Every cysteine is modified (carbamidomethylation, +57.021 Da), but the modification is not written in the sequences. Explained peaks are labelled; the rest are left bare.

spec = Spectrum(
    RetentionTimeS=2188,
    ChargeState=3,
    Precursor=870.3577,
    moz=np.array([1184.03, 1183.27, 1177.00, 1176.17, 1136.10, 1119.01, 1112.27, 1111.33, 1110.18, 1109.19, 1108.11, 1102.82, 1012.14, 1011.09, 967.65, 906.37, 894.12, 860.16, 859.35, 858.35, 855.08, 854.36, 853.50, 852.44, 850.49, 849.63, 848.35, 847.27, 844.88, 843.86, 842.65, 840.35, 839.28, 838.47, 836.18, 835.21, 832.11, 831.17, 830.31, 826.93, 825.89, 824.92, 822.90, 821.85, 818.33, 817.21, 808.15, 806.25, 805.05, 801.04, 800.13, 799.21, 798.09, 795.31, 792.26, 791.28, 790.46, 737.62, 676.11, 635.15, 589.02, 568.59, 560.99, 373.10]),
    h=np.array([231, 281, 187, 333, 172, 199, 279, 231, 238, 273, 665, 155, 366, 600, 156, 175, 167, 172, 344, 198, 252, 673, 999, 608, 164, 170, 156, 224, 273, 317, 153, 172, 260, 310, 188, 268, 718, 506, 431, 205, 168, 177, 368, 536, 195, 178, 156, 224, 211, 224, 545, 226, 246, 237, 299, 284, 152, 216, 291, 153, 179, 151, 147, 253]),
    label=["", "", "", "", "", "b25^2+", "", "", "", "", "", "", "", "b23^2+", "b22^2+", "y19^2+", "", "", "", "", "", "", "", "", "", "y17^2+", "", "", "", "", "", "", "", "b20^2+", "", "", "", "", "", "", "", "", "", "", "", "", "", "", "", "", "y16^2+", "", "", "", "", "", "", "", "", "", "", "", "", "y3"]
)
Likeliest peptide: YGGGGYGGEGGVGGGYEGGSEESSEEPK
Certainty: 90%
Modified residues: none
Formula: C108H153N29O47
Error: +1.5 ppm
Share of listed intensity explained: 13%
Backbone bonds with an ion: 7 of 27

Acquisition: The proteins had been digested by trypsin. Precursor fragmentation: CID. Fragment m/z values are accurate only to about 0.5.